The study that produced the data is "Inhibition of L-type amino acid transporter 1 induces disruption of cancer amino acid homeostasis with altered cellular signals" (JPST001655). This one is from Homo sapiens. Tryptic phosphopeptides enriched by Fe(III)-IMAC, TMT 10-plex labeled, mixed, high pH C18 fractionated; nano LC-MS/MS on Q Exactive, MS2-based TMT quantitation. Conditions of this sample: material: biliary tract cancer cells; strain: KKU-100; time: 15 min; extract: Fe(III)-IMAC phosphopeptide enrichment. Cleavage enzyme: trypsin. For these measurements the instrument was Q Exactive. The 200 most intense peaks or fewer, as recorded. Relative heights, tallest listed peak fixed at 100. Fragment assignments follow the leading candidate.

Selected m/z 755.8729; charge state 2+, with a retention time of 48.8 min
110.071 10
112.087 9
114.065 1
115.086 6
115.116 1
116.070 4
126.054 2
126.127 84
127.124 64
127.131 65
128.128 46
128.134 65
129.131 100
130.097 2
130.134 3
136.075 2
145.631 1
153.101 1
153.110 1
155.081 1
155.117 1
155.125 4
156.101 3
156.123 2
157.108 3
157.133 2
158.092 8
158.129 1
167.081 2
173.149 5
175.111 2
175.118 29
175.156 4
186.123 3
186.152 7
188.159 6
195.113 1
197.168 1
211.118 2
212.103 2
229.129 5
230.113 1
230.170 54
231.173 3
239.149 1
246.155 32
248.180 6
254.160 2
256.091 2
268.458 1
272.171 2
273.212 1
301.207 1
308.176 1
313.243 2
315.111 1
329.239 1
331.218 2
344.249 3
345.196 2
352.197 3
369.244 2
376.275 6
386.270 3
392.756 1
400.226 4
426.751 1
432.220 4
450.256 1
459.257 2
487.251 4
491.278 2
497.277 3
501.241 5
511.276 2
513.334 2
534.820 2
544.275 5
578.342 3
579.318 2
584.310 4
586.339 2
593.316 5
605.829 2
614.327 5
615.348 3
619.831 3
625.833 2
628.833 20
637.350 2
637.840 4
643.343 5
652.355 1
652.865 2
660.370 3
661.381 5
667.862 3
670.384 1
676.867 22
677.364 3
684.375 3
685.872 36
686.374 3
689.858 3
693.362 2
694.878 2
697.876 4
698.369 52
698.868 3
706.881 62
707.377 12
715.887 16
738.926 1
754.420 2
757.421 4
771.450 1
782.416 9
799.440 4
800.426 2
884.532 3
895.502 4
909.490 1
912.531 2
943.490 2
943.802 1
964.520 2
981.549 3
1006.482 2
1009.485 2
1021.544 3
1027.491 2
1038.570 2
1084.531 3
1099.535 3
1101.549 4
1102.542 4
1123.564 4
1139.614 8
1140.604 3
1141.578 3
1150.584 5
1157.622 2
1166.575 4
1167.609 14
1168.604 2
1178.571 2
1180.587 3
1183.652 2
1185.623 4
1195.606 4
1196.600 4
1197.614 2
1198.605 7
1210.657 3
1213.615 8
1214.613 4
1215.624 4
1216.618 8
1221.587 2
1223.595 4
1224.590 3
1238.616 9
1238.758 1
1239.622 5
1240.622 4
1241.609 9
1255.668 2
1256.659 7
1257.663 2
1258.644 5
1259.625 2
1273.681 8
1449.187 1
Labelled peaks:
112.087,imm(R-NH3)
126.127,tag reporter
127.124,tag reporter
127.131,tag reporter
128.128,tag reporter
128.134,tag reporter
129.131,tag reporter
130.134,tag reporter
157.108,y1-H2O+
158.092,y1-NH3+
175.118,y1+
229.129,y2-NH3+
230.170,tag ion
231.173,tag ion M+1
246.155,y2+
400.226,b5++
432.220,y4+
459.257,a2+
487.251,b2+
491.278,b7-H3PO4++
501.241,y5-H3PO4+
544.275,b3+
584.310,b9-H3PO4++
614.327,y6-H3PO4+
615.348,a4+
619.831,b10-H3PO4++
643.343,b4+
706.881,precursor-H3PO4++
707.377,precursor-H3PO4++ M+1
771.450,a5+
782.416,b5-NH3+
799.440,b5+
884.532,a6+
895.502,b6-NH3+
912.531,b6+
981.549,b7-H3PO4+
1006.482,y9-H2O+
1038.570,b8-H3PO4+
1167.609,b9-H3PO4+
1168.604,b9-H3PO4+ M+1
Best match: [TMT6plex]-PC[Carbamidomethyl]GVRLS[Phospho]GEAR - 0.99
Molecular formula: C56[13C]4H105N19[15N]O21PS | Explained intensity: 58% | Protein match: Proteasome activator complex subunit 2 (PSME2, Q9UL46) | Location: 4-14 | Species: Homo sapiens | Order taken from the database: P1-C2, G8-E9